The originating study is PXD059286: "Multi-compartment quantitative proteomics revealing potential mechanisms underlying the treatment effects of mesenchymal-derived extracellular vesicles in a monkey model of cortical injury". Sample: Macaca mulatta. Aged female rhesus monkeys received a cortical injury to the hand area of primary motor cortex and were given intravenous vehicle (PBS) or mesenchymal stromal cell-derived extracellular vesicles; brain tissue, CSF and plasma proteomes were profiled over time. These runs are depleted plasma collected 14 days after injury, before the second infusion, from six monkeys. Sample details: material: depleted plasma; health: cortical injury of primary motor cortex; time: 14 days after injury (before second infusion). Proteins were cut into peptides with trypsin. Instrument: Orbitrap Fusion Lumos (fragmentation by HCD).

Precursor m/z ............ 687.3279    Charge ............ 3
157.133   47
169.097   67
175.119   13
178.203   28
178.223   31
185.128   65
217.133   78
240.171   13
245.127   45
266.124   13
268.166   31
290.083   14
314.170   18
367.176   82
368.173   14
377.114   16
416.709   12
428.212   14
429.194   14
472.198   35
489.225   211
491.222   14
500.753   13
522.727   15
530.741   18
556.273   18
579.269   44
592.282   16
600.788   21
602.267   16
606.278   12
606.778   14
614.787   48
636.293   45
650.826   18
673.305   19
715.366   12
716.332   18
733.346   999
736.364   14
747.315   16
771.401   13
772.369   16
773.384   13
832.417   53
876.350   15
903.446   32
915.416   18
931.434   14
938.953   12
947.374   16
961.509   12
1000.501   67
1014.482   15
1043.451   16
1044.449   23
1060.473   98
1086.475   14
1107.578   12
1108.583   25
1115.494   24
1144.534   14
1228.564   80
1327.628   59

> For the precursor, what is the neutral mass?
Evaluating 3 × (m/z − 1.00728) gives 2058.962 Da.

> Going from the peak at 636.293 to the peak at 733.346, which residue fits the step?
A gap of 97.053 fits proline (P), residue mass 97.053.

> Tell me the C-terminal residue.
Arginine (R)

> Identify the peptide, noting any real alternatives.
LAENQKSC(+57.02)EPAVPFPC(+57.02)GR (99%)

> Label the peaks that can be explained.
- y6, 733.346
- y4, 489.225
- b9, 1060.473
- y6++, 367.176
- b11, 1228.564
- internal PF-CO, 217.133
- y9, 1000.501
- internal PA, 169.097
- b2, 185.128
- b12, 1327.628
- y7, 832.417
- b11++, 614.787
- a2, 157.133
- internal PF, 245.127
- y5, 636.293
- b10++, 579.269
- y4-NH3, 472.198
- y8, 903.446
- internal PAV, 268.166
- b9++, 530.741
- b5, 556.273
- b3, 314.170
- internal SC(+57.02)E, 377.114
- b9-NH3, 1043.451
- b8, 931.434
- internal C(+57.02)E, 290.083
- b4, 428.212
- b11-NH3++ 13C, 606.778
- b7, 771.401
- y9++, 500.753
- y1, 175.119
- b11-NH3++, 606.278
- y7++, 416.709

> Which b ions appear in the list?
b2, b3, b4, b5, b7, b8, b9, b10, b11 and b12.